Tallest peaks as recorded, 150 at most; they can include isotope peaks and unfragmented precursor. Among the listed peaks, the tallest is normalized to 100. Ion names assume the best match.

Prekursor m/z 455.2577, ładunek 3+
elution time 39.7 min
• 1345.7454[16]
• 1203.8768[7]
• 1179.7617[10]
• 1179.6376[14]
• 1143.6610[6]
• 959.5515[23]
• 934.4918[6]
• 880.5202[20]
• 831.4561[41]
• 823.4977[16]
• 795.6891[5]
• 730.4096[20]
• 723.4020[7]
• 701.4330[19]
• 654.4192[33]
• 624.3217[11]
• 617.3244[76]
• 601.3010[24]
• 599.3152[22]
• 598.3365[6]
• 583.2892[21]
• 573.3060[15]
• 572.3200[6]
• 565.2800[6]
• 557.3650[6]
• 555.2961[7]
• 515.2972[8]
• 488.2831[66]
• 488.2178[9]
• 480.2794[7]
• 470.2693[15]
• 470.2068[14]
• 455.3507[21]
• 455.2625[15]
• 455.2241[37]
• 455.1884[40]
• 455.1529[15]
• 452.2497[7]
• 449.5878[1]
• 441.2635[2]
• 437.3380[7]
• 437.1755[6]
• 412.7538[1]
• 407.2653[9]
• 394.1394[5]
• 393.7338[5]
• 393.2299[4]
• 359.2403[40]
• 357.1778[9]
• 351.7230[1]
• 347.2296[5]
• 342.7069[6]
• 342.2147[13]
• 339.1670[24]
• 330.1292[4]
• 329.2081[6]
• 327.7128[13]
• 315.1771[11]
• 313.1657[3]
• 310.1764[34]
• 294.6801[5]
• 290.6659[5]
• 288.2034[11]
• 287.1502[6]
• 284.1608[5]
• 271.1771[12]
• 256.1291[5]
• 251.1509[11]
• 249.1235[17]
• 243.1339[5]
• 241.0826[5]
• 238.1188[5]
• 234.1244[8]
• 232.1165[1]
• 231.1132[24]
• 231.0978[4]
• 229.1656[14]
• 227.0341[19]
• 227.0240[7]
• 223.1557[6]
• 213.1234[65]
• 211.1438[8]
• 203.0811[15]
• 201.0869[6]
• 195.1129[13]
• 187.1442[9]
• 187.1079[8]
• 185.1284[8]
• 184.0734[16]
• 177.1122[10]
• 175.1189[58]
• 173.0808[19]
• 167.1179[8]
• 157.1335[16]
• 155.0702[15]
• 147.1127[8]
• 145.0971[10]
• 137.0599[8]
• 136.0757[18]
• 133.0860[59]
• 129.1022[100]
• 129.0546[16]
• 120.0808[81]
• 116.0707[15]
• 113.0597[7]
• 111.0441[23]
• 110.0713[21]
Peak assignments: F immonium (120.0808), y1 (175.1189), a2 (249.1235), y2-NH3 (271.1771), y2 (288.2034), internal EEA (330.1292), y3-NH3 (342.2147), y3 (359.2403), y4-H2O (470.2693), y8²⁺ (480.2794), y4 (488.2831), b4-H2O (515.2972), y5-H2O (599.3152), y5 (617.3244), y6 (730.4096), y7 (831.4561), y8 (959.5515)
Rank 1: EFKKTLEEAIR
Chance of being right: 99%
Theoretical neutral mass: 1362.7507 Da; Backbone bonds with an ion: 8 of 10; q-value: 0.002; Source protein: Annexin A11 (ANXA11, P50995); Residues: 317-327; Organism: Homo sapiens; Order taken from the database: E1-K3

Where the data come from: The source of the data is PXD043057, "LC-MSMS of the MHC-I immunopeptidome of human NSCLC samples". organism=Homo sapiens. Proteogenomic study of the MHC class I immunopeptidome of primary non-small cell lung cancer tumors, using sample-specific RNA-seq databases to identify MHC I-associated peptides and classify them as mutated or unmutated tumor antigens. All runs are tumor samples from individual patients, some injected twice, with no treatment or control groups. The sample: material: lung tumor tissue; clinical group: non-small cell lung carcinoma; extract: MHC class I immunoprecipitation (W6/32), eluted peptides. Measurement was carried out with no protease digestion. Which instrument? orbitrap.